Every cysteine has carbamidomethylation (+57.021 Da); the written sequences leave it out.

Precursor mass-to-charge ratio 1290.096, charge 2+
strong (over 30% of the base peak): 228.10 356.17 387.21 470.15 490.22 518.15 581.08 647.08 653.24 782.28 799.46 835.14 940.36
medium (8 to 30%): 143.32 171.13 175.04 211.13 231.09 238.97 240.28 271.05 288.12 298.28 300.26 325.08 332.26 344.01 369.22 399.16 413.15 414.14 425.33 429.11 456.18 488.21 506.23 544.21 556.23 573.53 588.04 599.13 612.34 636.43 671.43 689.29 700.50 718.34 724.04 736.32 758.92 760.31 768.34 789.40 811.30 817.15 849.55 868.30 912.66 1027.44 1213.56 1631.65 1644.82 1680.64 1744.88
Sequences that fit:
- AVSEMSTEIGTM(+15.99)ISVSSAEYGTNAK (prob. 99%)
PTMs: oxidation on M12
Chemical formula: C106H175N27O43S2
Monoisotopic mass: 2578.1778 Da
Cleavages seen: 12 of 24
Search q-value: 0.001
Observed mass: 2578.177 Da
Peaks accounted for:
171.13 b2
332.26 y3
369.22 b4-H2O
387.21 b4
490.22 y5
518.15 b5
653.24 y6
782.28 y7
835.14 b8
940.36 y9
1027.44 y10
1213.56 y12
1631.65 y16
1744.88 y17

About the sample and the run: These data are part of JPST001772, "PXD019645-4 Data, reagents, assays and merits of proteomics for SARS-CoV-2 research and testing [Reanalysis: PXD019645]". Proteins were digested with trypsin. Measurements were performed with Orbitrap Fusion Lumos as the instrument. Expect fragment mass errors of up to 0.5 m/z.